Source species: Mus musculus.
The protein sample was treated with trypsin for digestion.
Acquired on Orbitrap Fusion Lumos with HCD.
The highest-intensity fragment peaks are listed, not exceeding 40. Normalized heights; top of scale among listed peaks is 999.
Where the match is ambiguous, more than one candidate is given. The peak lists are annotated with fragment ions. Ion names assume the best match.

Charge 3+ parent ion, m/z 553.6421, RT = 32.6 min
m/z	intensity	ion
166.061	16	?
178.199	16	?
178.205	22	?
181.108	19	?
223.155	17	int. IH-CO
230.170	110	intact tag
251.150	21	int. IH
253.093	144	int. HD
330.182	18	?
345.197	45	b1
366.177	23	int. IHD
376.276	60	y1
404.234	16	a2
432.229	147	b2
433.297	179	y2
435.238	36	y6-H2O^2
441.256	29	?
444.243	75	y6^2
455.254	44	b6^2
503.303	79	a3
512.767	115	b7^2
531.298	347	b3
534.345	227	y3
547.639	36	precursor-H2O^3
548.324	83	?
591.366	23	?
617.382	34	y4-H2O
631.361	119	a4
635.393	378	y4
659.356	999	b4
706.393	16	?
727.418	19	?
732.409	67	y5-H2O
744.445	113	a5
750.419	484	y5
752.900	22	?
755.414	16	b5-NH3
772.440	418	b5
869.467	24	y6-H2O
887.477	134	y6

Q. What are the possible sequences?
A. (+229.16)-DSVQIHDTTGK(+229.16)
How sure: 0.99
Also possible: none found

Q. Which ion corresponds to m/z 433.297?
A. m/z 433.297 is assigned as y2, that is, the last 2 residues (GK), charge 1+.

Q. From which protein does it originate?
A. Fibrinogen gamma chain (Fgg, Q8VCM7), residues 166 to 176.

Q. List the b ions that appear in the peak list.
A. b1, b2, b3, b4, b5, b6 and b7.